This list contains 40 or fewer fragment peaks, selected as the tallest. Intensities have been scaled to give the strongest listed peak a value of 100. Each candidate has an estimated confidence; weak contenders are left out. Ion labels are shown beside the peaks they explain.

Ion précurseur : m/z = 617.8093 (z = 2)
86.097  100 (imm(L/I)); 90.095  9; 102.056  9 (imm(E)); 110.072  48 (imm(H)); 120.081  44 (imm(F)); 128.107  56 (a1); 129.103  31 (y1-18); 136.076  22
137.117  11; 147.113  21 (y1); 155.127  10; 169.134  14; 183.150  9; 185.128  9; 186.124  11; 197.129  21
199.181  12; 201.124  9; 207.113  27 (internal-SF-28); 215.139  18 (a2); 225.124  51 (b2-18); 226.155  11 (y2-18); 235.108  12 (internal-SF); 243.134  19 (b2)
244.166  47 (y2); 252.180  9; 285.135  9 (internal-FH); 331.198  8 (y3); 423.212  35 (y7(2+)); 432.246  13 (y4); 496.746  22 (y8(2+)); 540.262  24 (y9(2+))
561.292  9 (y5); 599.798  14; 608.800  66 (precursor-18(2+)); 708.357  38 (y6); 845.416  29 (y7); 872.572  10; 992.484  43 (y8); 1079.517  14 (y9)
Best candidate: (ac)-LSFHFETSPK
Assignment confidence: highly likely
Cleavages seen: 9 of 9
From protein: CG9135 protein (Dmel\CG9135, Q9VMI5)
Location: 268-277
Organism: Drosophila melanogaster
Neutral mass: 1233.604 Da

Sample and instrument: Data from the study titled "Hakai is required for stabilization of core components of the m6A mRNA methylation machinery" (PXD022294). Sample from Drosophila melanogaster. Experimental condition: strain: S2R+; material: cells; silac mix: Hakai knockdown (heavy) vs lacZ control knockdown (light), forward. Proteolysis: trypsin. How were the spectra acquired? On Q Exactive Plus, using HCD.